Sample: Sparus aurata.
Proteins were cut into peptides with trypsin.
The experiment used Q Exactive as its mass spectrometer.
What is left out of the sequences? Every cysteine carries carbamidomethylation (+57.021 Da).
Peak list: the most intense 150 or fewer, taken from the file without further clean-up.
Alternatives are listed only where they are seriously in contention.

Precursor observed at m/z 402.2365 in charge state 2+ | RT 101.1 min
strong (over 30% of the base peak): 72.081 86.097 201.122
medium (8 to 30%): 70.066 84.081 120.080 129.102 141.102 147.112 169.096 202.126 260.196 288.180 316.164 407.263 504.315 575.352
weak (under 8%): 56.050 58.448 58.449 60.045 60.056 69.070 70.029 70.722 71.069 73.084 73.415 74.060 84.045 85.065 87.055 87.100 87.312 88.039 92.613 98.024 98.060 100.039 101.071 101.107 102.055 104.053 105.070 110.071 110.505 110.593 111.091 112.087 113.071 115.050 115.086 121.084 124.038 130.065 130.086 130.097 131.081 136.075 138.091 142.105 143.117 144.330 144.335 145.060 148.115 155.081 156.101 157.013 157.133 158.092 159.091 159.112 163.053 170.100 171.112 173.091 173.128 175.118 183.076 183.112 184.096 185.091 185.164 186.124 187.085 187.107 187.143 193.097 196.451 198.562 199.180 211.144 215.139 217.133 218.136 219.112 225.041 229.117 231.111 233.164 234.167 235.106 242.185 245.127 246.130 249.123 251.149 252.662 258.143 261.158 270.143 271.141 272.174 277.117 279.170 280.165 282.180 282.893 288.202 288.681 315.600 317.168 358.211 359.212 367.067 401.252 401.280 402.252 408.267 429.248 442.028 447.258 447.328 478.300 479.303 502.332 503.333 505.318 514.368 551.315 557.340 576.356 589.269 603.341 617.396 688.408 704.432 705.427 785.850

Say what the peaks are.
70.07  imm(P)
71.07  imm(P) 13C
84.08  imm(K-NH3)
86.10  imm(L/I)
87.10  imm(L/I) 13C
88.04  a1
101.11  imm(K)
120.08  imm(F)
121.08  imm(F) 13C
129.10  y1-H2O
130.09  y1-NH3
141.10  int(PA-CO)
142.11  int(PA-CO) 13C
147.11  y1
148.12  y1 13C
169.10  int(PA)
170.10  int(PA) 13C
201.12  a2
202.13  a2 13C
211.14  int(LP)
219.11  int(AF)
229.12  b2
233.16  int(FL-CO)
234.17  int(FL-CO) 13C
242.19  y2-H2O
260.20  y2
261.16  int(FL)
282.18  int(LPA)
288.18  y5(2+)
288.68  y5(2+) 13C
316.16  int(PAF)
317.17  int(PAF) 13C
407.26  y3
408.27  y3 13C
429.25  int(LPAF)
478.30  y4
479.30  y4 13C
575.35  y5
576.36  y5 13C

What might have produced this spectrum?
DLPAFLK, fairly confident, 95%

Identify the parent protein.
Zgc:85932 (zgc:85932, A0A671WES0), residues 227 to 233.

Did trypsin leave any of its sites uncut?
No missed cleavages.

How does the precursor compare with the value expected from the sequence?
The m/z calculates to 402.2367, so the error is -0.6 ppm.